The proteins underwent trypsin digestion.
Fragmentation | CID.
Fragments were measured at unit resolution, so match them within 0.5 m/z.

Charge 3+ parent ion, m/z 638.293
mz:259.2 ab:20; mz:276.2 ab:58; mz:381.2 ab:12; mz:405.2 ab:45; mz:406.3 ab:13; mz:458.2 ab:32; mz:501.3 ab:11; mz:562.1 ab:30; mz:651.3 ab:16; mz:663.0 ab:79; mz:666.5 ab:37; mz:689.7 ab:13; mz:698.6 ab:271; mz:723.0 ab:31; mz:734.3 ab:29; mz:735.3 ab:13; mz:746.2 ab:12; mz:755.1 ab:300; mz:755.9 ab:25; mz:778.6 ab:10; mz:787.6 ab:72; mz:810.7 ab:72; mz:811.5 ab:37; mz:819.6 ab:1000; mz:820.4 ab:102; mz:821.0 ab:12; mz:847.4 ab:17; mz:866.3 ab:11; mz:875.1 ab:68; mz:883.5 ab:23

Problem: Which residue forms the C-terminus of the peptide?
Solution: It is arginine (R).

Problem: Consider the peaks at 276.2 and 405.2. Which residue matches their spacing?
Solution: The separation is 129.0, consistent with glutamate (E) at residue mass 129.0.

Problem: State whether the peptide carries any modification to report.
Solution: Yes, the peptide bears carbamidomethylation on C10 and oxidation on M14.

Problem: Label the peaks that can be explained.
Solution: 663.0 [y10++]; 698.6 [y11++ +A]; 755.1 [y12++ +I]; 819.6 [y13++ +E]; 883.5 [y14++ +Q]; 276.2 [b2 +FQ]; 405.2 [b3 +E]; 259.2 [b2-NH3]; 787.6 [b13-H2O++]; 406.3 [b3 isotope]

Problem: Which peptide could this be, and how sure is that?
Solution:
1) FQEIANRENC[Carbamidomethyl]ESLM[Oxidation]R (prob. 99%)

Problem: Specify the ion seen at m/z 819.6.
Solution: That peak, m/z 819.6, is y13++: the last 13 residues (EIANRENCESLMR), charge 2+.

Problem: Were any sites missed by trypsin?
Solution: Number missed: 1, directly after R7.

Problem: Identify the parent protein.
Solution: N-succinylglutamate 5-semialdehyde dehydrogenase (B9G79_17635, A0A1Z3NCT5, Bdellovibrio bacteriovorus), residues 344 to 358 (not unique: other genes encoding it, 1).